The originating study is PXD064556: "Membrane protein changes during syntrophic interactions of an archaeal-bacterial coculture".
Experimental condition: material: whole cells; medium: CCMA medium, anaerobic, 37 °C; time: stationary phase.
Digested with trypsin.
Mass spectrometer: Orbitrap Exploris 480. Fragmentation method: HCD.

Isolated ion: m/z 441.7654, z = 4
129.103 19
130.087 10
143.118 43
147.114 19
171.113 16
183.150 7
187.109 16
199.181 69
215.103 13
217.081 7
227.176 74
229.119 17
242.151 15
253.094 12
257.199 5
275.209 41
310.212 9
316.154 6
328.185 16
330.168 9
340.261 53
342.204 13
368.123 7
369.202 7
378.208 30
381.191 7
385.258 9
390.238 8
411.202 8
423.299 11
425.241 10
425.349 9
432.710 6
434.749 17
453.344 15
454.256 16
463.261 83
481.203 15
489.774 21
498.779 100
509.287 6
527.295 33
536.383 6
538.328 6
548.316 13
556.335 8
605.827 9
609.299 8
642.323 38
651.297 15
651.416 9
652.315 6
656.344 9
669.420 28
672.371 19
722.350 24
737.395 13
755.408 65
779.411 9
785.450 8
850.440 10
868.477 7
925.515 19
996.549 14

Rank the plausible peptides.
1. LLLLTDVAGILDHDKK - high, 99%

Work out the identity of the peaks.
129.103 [y_1-H2O], 130.087 [y_1-NH3], 143.118 [internal VA-CO], 147.114 [y_1], 171.113 [internal VA], 187.109 [y_3-NH3^2+], 199.181 [a_2], 215.103 [internal DV], 217.081 [internal TD], 227.176 [b_2], 229.119 [internal LD], 242.151 [internal AGI], 253.094 [internal DH], 257.199 [y_2-H2O], 275.209 [y_2], 316.154 [internal TDV], 330.168 [internal LTD], 340.261 [b_3], 342.204 [internal ILD], 368.123 [internal DHD], 369.202 [y_6-H2O^2+], 378.208 [y_6^2+], 381.191 [internal HDK], 390.238 [y_3], 425.349 [a_4], 434.749 [y_7^2+], 453.344 [b_4], 454.256 [y_8-H2O^2+], 463.261 [y_8^2+], 481.203 [internal LDHD], 489.774 [y_9-H2O^2+], 498.779 [y_9^2+], 509.287 [y_4-H2O], 527.295 [y_4], 536.383 [b_5-H2O], 548.316 [y_10^2+], 605.827 [y_11^2+], 642.323 [y_5], 651.416 [b_6-H2O], 669.420 [b_6], 737.395 [y_6-H2O], 755.408 [y_6], 925.515 [y_8], 996.549 [y_9]